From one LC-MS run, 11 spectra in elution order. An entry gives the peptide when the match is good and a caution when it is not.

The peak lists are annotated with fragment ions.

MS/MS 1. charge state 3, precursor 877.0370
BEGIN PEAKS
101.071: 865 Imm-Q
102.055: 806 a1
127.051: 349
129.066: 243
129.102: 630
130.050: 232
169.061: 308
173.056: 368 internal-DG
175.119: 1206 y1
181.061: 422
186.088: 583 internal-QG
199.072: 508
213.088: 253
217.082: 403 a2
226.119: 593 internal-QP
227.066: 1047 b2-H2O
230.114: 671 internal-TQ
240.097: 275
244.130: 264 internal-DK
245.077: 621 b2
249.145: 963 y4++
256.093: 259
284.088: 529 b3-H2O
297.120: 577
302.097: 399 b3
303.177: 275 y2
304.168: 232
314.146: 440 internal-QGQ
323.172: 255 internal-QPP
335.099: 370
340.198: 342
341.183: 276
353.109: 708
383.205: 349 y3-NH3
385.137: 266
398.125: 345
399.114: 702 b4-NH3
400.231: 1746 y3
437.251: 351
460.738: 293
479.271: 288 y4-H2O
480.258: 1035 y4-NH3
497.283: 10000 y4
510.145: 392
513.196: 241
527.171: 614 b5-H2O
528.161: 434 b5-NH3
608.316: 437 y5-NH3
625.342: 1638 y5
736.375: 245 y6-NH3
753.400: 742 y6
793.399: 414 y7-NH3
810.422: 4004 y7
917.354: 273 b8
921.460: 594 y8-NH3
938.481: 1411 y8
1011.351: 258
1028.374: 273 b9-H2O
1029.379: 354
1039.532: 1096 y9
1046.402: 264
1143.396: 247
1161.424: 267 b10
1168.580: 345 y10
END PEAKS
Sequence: EDGNEEDKEN(+0.98)QGDETQGQQPPQR
Estimated confidence: 0.90
PTMs: deamidation on N10; Elemental formula: C102H157N33O49; Explained intensity: 81%; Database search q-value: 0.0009; Organism: Homo sapiens

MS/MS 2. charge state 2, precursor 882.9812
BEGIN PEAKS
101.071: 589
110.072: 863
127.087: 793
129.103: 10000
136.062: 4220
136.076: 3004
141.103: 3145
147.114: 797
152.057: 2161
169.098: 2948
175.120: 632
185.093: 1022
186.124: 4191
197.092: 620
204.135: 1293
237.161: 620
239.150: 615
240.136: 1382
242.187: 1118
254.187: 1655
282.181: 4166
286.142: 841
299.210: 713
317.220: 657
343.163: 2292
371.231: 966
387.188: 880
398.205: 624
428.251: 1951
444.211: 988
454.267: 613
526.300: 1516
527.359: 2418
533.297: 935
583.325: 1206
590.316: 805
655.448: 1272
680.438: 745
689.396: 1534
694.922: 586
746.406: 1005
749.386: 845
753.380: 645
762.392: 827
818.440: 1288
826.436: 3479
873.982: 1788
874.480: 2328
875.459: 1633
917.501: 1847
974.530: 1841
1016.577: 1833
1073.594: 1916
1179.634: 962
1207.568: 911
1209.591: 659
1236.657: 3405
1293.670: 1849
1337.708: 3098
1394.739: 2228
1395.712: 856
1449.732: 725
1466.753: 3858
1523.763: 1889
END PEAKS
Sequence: no peptide assigned

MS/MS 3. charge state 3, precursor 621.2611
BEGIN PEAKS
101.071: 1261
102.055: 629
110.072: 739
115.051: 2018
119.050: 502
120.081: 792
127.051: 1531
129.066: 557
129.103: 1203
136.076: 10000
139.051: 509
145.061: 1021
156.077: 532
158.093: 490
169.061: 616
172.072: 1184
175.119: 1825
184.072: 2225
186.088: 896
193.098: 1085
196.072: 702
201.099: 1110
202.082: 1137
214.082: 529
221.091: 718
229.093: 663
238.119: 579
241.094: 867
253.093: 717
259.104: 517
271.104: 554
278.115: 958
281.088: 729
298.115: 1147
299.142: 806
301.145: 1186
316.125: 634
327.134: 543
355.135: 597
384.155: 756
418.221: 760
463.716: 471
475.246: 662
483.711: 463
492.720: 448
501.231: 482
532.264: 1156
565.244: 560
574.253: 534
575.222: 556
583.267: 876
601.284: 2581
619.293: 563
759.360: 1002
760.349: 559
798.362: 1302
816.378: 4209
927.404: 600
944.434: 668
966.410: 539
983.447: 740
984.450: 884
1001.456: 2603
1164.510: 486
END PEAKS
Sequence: no reliable match

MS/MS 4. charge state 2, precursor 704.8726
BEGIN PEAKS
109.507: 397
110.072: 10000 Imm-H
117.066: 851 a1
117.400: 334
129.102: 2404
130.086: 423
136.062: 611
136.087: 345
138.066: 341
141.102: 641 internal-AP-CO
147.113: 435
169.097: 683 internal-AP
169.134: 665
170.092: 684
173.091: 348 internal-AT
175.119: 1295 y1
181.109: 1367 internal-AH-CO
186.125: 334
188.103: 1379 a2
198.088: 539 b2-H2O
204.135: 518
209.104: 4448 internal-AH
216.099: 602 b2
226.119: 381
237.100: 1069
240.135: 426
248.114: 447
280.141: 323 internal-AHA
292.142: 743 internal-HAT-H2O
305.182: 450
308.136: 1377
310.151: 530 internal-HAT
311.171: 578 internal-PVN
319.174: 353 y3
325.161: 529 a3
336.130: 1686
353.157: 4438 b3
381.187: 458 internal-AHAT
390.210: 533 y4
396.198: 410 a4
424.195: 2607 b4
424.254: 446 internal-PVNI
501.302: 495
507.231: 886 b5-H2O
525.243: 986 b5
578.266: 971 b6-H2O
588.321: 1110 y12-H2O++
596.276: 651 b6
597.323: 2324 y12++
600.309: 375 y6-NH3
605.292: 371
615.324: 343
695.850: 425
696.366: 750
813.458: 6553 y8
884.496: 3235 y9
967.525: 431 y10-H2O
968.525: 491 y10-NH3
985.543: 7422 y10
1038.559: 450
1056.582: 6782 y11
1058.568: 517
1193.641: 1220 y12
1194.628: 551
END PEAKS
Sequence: (+57.02)-SAHATAPVNIAGSR
Estimated confidence: 0.70
Lower-ranked matches: something unlisted (confidence 0.30)

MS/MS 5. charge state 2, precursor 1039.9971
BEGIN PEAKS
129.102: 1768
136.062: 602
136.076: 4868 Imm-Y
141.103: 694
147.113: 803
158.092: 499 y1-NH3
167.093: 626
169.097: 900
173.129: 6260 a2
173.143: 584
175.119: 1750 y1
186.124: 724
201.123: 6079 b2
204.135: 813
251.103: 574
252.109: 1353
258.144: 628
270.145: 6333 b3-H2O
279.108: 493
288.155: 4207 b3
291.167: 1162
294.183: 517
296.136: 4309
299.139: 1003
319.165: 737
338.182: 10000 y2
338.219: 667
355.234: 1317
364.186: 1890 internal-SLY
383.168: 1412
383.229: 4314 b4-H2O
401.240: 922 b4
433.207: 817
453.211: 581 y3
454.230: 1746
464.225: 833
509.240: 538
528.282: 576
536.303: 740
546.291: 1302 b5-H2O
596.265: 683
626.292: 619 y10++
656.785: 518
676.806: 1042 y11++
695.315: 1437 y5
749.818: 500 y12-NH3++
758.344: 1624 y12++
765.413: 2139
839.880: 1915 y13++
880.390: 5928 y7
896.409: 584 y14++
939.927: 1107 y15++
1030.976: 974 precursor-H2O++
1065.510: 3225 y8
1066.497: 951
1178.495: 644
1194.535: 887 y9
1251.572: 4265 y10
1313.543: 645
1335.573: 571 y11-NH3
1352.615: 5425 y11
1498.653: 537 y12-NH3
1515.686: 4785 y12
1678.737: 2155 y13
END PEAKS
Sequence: SISLYYTGEK(+57.02)GQNQDYR
Estimated confidence: 0.75
Lower-ranked matches: something unlisted (confidence 0.25)

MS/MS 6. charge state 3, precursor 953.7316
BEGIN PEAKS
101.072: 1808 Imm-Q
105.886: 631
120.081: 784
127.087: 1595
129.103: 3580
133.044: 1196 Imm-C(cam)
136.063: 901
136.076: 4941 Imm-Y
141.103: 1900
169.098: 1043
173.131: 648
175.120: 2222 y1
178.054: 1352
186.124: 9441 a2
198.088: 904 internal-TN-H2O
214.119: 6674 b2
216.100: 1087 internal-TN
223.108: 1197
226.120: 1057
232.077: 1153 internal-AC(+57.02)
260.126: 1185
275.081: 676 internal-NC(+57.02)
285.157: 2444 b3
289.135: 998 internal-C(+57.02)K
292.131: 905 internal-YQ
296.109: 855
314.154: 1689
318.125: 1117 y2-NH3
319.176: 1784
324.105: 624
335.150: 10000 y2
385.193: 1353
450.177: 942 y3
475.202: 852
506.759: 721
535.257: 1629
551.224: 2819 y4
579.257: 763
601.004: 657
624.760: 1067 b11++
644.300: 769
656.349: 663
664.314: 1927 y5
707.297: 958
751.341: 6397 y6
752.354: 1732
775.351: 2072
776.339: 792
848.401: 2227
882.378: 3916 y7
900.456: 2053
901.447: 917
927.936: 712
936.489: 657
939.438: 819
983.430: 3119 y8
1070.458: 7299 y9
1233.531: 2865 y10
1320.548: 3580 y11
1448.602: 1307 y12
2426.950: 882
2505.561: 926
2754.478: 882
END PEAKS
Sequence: NVAC(+57.02)KN(+0.98)GQTNC(+57.02)YQSYSTMSITDC(+57.02)R
Estimated confidence: 0.75
Lower-ranked matches: NVAC(+57.02)KNGQTN(+0.98)C(+57.02)YQSYSTMSITDC(+57.02)R (confidence 0.10); something unlisted (confidence 0.15)
Organism: Bos taurus

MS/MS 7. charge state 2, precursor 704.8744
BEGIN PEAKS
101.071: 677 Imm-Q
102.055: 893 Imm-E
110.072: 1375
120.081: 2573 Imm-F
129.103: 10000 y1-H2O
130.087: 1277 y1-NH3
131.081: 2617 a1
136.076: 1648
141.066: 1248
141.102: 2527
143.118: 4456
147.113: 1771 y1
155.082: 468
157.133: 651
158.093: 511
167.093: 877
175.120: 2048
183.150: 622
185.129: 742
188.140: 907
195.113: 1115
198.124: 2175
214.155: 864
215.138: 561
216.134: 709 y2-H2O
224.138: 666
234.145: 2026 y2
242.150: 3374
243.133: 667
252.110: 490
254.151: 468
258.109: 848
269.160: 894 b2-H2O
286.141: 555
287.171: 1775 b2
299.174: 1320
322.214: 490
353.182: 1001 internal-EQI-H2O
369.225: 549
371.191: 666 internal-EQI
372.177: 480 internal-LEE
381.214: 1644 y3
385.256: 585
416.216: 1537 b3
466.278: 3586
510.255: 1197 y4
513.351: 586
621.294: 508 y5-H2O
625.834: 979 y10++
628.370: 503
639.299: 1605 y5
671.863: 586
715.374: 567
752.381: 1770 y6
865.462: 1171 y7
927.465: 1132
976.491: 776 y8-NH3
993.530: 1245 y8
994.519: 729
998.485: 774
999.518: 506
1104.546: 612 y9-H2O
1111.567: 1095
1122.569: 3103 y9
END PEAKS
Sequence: (+57.02)-TKEQILEEFSK
Estimated confidence: 0.90
PTMs: carbamidomethylation on the N-terminus; Elemental formula: C62H101N15O22; Explained intensity: 50%; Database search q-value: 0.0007; Organism: Homo sapiens

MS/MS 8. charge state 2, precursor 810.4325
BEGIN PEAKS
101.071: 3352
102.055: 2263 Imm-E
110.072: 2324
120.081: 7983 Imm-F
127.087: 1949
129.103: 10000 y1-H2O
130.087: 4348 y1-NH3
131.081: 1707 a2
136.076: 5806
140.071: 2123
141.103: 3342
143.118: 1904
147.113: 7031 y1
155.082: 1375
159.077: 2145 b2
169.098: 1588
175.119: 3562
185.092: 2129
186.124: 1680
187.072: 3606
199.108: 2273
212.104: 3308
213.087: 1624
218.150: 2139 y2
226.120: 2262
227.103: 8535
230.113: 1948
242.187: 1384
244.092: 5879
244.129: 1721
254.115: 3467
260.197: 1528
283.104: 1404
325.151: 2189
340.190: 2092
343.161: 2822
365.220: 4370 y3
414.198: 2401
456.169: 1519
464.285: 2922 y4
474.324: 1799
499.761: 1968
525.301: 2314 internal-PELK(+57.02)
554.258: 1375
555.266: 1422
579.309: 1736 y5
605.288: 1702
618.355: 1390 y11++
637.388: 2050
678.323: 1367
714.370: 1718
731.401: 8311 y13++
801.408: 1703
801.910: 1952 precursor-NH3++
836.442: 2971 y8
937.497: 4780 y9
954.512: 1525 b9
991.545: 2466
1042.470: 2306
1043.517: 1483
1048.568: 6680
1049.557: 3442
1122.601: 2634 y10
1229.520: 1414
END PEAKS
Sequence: SAPELK(+57.02)TGISDVFAK
Estimated confidence: 0.75
Lower-ranked matches: something unlisted (confidence 0.25)

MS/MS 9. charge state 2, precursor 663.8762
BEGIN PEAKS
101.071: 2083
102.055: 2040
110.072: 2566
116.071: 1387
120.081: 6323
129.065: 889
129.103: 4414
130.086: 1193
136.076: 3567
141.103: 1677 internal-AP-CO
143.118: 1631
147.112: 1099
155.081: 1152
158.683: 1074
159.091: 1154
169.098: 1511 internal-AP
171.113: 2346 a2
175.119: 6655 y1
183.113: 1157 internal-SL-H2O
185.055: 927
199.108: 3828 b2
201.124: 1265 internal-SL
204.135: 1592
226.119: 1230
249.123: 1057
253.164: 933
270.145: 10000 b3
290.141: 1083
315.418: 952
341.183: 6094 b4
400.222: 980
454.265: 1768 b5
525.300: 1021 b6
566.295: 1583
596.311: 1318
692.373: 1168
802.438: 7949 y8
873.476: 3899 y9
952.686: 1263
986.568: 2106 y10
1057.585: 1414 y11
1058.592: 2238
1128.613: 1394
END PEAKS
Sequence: (+26.02)-TAAALAPASLTSAR
Estimated confidence: 0.35
Lower-ranked matches: something unlisted (confidence 0.65)

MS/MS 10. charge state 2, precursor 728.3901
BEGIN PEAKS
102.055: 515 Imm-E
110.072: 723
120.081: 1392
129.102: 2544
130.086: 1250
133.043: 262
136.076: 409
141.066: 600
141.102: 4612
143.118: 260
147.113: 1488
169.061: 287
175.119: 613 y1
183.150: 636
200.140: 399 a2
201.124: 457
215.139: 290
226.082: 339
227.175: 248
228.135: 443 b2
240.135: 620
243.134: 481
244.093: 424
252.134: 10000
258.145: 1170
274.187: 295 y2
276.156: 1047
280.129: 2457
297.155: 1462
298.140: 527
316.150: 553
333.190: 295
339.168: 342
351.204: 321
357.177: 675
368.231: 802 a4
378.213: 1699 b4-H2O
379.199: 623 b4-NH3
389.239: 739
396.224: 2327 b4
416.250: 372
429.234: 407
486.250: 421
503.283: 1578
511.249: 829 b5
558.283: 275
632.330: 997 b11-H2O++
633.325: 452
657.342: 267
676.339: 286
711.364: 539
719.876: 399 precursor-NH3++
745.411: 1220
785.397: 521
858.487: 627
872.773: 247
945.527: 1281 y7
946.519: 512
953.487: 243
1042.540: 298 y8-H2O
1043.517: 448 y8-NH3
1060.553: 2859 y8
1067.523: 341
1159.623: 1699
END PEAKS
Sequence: NLAPDEK(+57.02)RSNVR
Estimated confidence: 0.25
Lower-ranked matches: NLAPDE(+57.02)KRSNVR (confidence 0.10); something unlisted (confidence 0.65)
Positional isomers that this scan does not fully resolve.

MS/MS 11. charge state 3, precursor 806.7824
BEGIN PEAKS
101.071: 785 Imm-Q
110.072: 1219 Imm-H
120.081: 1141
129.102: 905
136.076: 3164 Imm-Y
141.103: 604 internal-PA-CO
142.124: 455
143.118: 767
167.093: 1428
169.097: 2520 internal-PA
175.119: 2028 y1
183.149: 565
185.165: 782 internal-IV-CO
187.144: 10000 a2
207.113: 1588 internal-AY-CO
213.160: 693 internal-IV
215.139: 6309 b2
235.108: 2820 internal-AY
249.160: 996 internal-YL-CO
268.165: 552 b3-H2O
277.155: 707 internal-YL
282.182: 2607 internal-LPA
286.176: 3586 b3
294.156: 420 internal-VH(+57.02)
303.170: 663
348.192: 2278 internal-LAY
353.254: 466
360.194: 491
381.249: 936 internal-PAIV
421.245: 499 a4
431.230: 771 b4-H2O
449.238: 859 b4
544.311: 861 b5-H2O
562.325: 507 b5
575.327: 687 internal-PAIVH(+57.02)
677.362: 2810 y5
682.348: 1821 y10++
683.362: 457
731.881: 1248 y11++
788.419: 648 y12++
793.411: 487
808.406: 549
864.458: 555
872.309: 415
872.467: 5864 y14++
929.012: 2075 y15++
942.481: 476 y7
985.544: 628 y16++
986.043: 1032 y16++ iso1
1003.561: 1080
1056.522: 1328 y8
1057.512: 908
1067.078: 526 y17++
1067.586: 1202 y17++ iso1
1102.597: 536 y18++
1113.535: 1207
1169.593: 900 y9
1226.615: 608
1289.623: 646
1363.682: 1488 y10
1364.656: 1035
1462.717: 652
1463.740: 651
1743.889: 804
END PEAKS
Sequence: TLAYLLPAIVH(+57.02)INHQPYLER
Estimated confidence: 0.70
Lower-ranked matches: something unlisted (confidence 0.30)

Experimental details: The study covers Escherichia coli and Homo sapiens. The study presents Orthogonal Organic Phase Separation (OOPS), a method that enriches RNA-binding proteins from the interface of an acid guanidinium-phenol-chloroform extraction, for proteomics. It is applied to human cell lines and E. coli, including UV-crosslinked versus non-crosslinked samples and a cell-cycle arrest model. Recorded for this sample: strain: HEK-293; material: cells; method: Q Exactive, data-dependent HCD, unlabeled. enzyme=trypsin. These are HCD spectra.